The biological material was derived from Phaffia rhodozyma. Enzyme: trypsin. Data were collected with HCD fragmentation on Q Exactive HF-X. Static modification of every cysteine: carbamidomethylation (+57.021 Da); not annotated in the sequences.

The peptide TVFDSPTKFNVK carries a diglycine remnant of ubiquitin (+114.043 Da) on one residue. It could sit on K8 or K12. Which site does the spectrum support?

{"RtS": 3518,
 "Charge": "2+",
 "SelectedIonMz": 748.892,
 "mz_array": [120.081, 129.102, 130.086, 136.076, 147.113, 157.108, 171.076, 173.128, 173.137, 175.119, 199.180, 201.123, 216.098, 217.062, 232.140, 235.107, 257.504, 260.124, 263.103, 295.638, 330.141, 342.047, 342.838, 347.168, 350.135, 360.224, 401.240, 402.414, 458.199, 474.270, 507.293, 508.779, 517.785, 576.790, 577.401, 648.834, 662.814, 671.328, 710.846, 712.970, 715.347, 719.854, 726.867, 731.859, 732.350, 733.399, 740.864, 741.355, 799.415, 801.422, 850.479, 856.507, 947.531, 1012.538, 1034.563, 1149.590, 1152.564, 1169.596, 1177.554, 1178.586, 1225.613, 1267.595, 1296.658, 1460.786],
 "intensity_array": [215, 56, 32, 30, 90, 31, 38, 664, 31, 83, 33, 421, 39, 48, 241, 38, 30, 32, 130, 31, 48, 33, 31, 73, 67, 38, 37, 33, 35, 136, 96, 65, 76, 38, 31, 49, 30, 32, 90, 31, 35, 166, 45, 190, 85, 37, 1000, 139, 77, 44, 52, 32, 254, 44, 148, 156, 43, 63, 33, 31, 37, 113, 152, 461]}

K8 bears the modification, and the peptide is TVFDSPTK[GG]FNVK. Looking at y1 at 147.113 and y4 at 507.293, the match is with K8, not with K12.

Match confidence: high
Annotated peaks: immonium F = 120.081, y1-H2O = 129.102, y1-NH3 = 130.086, y1 = 147.113, a2 = 173.128, b2 = 201.123, int FDS = 350.135, y3 = 360.224, y7²⁺ = 474.270, y4 = 507.293, y8-H2O²⁺ = 508.779, y8²⁺ = 517.785, y10²⁺ = 648.834, int PTK[GG]FNV = 801.422, y6 = 850.479, y7 = 947.531, y8 = 1034.563, y9 = 1149.590, y10 = 1296.658